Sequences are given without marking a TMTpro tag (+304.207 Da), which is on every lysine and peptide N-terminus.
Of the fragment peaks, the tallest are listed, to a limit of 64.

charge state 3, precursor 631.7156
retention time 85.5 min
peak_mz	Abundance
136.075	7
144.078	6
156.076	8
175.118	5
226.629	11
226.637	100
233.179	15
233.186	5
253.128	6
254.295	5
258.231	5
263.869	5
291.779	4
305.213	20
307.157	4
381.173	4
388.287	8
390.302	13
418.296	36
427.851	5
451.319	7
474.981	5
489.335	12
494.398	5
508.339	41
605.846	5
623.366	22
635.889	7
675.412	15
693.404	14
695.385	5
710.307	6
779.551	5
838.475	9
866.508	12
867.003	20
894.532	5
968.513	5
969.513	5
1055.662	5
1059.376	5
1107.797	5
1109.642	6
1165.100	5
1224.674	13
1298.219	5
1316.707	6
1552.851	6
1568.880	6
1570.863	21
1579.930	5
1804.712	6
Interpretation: IAWYKDGK
ID confidence: 99%
Formula: C71[13C]21H144N14[15N]6O21 | Precursor error: -4.8 ppm | Cleavages seen: 7 of 7 | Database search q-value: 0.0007 | From protein: Titin (Ttn, A2ASS6) | Location: 1324-1331 | Species: Mus musculus | Observed mass: 1892.125 Da | Stretches of unproven order: none
Assigned peaks: 451.319 (y1), 508.339 (y2), 623.366 (y3), 1055.662 (y4), 418.296 (b1), 489.335 (b2), 675.412 (b3), 838.475 (b4), 635.889 (b5^2), 693.404 (b6^2), 390.302 (a1), 136.075 (Y immonium), 305.213 (intact tag)

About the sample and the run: The biological source of the sample is Mus musculus. The sample: material: tibialis anterior muscle; fraction: 42. Peptides were generated by digestion with trypsin. These are HCD spectra acquired on Orbitrap Exploris 480.